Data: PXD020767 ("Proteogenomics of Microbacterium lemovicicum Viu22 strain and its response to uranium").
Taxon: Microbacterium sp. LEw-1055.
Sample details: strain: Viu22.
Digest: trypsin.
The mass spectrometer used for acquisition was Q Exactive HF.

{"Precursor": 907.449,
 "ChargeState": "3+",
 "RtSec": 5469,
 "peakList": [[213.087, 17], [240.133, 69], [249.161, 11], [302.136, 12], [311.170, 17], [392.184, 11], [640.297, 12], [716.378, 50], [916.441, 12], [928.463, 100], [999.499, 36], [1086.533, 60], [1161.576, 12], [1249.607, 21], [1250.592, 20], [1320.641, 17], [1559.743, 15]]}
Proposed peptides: {"LAGNSDVLYLDPAAAYSAPDYQIHR": "fairly confident, 90%"}
Mods: none | Formula: C122H182N32O39 | Calculated mass: 2719.3242 Da | Intensity explained: 94% | Cleavages seen: 7 of 24 | Precursor neutral mass: 2719.325 Da
Assignments: int DP (213.087), int PAA (240.133), int SDV (302.136), int PAAA (311.170), int YLD (392.184), b7-NH3 (640.297), y5 (716.378), b9-NH3 (916.441), y7 (928.463), y8 (999.499), y9 (1086.533), b11 (1161.576), y10 (1249.607), y11 (1320.641), y14 (1559.743)